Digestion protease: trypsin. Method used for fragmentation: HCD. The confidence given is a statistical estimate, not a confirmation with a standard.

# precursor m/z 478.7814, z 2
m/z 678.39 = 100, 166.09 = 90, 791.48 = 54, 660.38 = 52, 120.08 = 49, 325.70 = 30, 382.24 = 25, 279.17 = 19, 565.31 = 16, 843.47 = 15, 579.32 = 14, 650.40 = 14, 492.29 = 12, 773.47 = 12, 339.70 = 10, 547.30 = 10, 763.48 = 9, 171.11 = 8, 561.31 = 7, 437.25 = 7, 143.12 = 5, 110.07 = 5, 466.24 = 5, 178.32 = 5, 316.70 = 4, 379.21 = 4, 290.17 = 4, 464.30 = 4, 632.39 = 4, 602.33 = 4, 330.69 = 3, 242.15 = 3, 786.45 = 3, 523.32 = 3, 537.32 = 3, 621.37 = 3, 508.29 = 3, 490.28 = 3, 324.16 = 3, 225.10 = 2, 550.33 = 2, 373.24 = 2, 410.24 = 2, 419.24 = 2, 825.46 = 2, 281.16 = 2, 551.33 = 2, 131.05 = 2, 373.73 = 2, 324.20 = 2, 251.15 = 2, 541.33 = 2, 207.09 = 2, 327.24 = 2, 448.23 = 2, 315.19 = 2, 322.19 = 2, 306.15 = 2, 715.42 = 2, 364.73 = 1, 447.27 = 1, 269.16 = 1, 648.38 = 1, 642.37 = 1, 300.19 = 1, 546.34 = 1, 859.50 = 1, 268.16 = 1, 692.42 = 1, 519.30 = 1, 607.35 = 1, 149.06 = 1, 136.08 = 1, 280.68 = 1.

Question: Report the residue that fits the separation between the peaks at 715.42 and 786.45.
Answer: The spacing comes out at 71.03. That corresponds to alanine (A), residue mass 71.04.

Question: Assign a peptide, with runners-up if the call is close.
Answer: LGAIHSVIF (confidence 99%)

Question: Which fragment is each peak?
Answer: 166.09 is y1 | 279.17 is y2 | 602.33 is y5 | 715.42 is y6 | 786.45 is y7 | 843.47 is y8 | 171.11 is b2 | 242.15 is b3 | 492.29 is b5 | 579.32 is b6 | 290.17 is b6++ | 678.39 is b7 | 339.70 is b7++ | 791.48 is b8 | 825.46 is y8-H2O | 561.31 is b6-H2O | 281.16 is b6-H2O++ | 660.38 is b7-H2O | 330.69 is b7-H2O++ | 773.47 is b8-H2O | 143.12 is a2 | 464.30 is a5 | 551.33 is a6 | 650.40 is a7 | 763.48 is a8 | 207.09 is internal HS-H2O | 225.10 is internal HS | 251.15 is internal IH | 300.19 is internal SVI | 306.15 is internal HSV-H2O | 322.19 is internal AIH | 324.16 is internal HSV | 379.21 is internal GAIH | 437.25 is internal IHSV | 110.07 is Imm-H | 120.08 is Imm-F

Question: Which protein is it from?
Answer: Acetyl-coenzyme A synthetase (RHTO0S_10e07404g, A0A061BE82, Rhodotorula toruloides), residues 163 to 171; it is shared, with other genes numbering 2.

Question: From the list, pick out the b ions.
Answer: b2, b3, b5, b6, b7 and b8.

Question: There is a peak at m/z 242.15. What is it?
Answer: The peak at m/z 242.15 belongs to b3, i.e. the first 3 residues (LGA), charge 1+.